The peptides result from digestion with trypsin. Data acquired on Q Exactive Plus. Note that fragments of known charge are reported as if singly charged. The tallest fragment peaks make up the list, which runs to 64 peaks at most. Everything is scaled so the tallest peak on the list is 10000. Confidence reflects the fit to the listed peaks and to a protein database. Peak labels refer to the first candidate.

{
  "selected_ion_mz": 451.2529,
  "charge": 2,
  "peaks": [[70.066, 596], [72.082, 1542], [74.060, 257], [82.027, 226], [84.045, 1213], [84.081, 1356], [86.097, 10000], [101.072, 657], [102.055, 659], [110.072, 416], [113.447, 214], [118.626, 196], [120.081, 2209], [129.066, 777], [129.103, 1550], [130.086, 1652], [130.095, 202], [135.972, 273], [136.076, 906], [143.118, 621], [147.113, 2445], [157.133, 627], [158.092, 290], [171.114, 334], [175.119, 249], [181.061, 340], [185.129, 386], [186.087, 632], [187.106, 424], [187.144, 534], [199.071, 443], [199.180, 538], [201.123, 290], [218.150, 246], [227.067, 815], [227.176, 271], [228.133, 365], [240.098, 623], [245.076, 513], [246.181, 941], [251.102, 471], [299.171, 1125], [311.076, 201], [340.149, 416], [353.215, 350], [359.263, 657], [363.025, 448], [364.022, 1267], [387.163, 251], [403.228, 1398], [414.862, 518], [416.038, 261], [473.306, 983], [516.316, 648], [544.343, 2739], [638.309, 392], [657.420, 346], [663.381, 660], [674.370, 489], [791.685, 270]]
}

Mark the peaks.
m/z 72.08: V immonium
m/z 84.05: E-H2O immonium
m/z 84.08: K-NH3 immonium
m/z 86.10: L/I immonium
m/z 102.06: a1
m/z 129.10: y1-H2O
m/z 130.09: y1-NH3
m/z 147.11: y1
m/z 157.13: LA-CO internal
m/z 158.09: AN-CO internal
m/z 185.13: LA internal
m/z 186.09: AN internal
m/z 227.07: b2-H2O
m/z 228.13: NL internal
m/z 245.08: b2
m/z 246.18: y2
m/z 299.17: LAN internal
m/z 340.15: b3-H2O
m/z 359.26: y3
m/z 473.31: y4
m/z 544.34: y5
m/z 638.31: b6-H2O
m/z 657.42: y6

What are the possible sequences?
EDLANLVK
Probability: 0.99

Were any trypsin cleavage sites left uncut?
No site was missed.

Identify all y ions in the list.
y1, y2, y3, y4, y5 and y6.

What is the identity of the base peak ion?
Peak m/z 86.097 -> L/I immonium: the immonium ion of leucine or isoleucine.